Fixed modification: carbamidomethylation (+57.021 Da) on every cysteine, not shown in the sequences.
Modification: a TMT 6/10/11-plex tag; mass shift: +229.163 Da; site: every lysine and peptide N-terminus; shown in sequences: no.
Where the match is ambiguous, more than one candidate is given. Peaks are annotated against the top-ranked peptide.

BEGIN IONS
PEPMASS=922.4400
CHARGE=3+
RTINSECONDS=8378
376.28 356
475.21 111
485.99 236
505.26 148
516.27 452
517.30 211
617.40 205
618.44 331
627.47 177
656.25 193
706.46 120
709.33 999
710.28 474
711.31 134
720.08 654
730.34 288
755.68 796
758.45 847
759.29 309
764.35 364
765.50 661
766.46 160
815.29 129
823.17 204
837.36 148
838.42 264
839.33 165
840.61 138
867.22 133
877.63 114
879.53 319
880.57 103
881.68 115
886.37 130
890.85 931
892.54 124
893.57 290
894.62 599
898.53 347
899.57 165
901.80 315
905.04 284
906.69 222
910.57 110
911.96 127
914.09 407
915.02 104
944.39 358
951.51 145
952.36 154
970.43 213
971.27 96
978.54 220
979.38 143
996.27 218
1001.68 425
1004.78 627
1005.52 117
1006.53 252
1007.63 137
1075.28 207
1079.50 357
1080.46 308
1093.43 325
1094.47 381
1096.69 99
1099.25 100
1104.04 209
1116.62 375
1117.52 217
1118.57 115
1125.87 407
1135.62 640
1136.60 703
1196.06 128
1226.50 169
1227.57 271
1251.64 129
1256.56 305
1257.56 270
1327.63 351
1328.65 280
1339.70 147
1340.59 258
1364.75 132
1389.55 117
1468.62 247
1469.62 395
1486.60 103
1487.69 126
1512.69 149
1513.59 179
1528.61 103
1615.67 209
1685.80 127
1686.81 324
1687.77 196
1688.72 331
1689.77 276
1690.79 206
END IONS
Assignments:
- 516.27: y4
- 617.40: y5 +T
- 764.35: y6 +F
- 879.53: y7 +D
- 978.54: y8 +V
- 1093.43: y9 +D
- 1256.56: y10 +Y
- 1327.63: y11 +A
- 1512.69: y13 +GQ
- 898.53: y16(2+) +GPE
- 1004.78: y18(2+) +PD
- 758.45: b4
- 970.43: b6 +PD
- 485.99: b6(2+)
- 627.47: b9(2+) +GPE
- 720.08: b11(2+) +GQ
- 755.68: b12(2+) +A
- 894.62: b14(2+) +YD
- 944.39: b15(2+) +V
- 1001.68: b16(2+) +D
- 1075.28: b17(2+) +F
- 1125.87: b18(2+) +T
- 1116.62: b18-H2O(2+)
- 837.36: b5-H2O or b13(2+)
- 517.30: y4 M+1
- 759.29: b4 M+1
- 880.57: y7 M+1
- 971.27: b6 M+1
- 979.38: y8 M+1
- 1257.56: y10 M+1
- 1328.65: y11 M+1
Assignment: VT[Formyl]YHPDGPEGQAYDVDFTPPFR (fairly confident, 85%)
Molecular formula: C124[13C]4H178N29[15N]O39 | Monoisotopic mass: 2764.2972 Da | Share of listed intensity explained: 39% | Bond coverage: 11 of 21 | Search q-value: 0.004 | Taxon: Homo sapiens | Precursor neutral mass: 2764.298 Da | Stretches of unproven order: V1-H4, P5-D6, G7-E9, G10-Q11, P19-R22

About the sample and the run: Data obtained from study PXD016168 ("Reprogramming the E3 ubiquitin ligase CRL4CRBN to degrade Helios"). The sample under study is from Homo sapiens. The sample: run type: fraction series; strain: Jurkat; material: cells; health: T-cell acute lymphoblastic leukemia cell line; time: 4 hours; tmt channels: vehicle (DMSO) x3, ALV1 1 µM, ALV2 1 µM; fraction: 2. Protease: trypsin. The fragmentation method was CID, and the measurements were made on Orbitrap Fusion Lumos. Expect fragment mass errors of up to 0.5 m/z.